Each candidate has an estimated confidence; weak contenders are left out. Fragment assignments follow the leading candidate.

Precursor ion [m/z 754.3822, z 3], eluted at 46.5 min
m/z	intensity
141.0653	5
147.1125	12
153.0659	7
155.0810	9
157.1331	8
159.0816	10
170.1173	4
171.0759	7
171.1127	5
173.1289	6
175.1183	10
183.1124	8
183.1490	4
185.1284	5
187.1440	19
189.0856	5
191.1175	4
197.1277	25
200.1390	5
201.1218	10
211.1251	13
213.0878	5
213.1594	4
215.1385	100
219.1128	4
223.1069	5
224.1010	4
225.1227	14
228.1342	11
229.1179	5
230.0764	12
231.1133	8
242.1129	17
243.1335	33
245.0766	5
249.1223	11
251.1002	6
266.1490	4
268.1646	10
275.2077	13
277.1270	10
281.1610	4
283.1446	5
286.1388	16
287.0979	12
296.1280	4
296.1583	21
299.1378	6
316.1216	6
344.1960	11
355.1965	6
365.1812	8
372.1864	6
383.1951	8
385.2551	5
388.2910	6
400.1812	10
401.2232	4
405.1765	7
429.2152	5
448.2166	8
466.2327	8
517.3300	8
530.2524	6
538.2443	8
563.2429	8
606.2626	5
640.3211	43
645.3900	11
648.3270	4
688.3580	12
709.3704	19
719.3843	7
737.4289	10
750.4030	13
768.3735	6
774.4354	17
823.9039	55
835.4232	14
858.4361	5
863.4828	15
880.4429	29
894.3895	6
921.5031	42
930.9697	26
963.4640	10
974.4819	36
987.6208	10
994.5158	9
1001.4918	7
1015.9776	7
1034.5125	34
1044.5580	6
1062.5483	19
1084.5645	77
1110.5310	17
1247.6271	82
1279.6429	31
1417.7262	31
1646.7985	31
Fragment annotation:
147.1125 → y1 +K
275.2077 → y2 +K
388.2910 → y3 +L
517.3300 → y4 +E
645.3900 → y5 +Q
774.4354 → y6 +E
921.5031 → y7 +F
1084.5645 → y8 +Y
1247.6271 → y9 +Y
1417.7262 → y11 +GL
709.3704 → y11(2+)
1646.7985 → y13 +ND
823.9039 → y13(2+)
880.4429 → y14(2+) +I
930.9697 → y15(2+) +T
974.4819 → y16(2+) +S
243.1335 → b2 +EL
1001.4918 → y17-NH3(2+)
225.1227 → b2-H2O
296.1583 → b3-H2O
383.1951 → b4-H2O
215.1385 → a2
157.1331 → LA-CO internal
171.0759 → ST-H2O internal
171.1127 → GL internal
185.1284 → LA internal
189.0856 → ST internal
200.1390 → IN-CO internal
228.1342 → IN internal
230.0764 → ND internal
286.1388 → DGL internal
287.0979 → NDG internal
400.1812 → INDG internal
405.1765 → FEQ internal
Interpretation: ELASTINDGLYYFEQELKK
Confidence in the match: confident
Runners-up: nothing close
Chemical formula: C103H157N23O34 | Calculated mass: 2260.1263 Da | Backbone bonds with an ion: 15 of 18 | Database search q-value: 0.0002 | Measured neutral mass: 2260.125 Da

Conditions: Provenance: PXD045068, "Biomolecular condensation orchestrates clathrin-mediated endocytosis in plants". Source species: Arabidopsis thaliana. Sample details: strain: PSB-D; material: cell suspension culture. Digestion was done with trypsin. Instrument for these spectra: Q Exactive.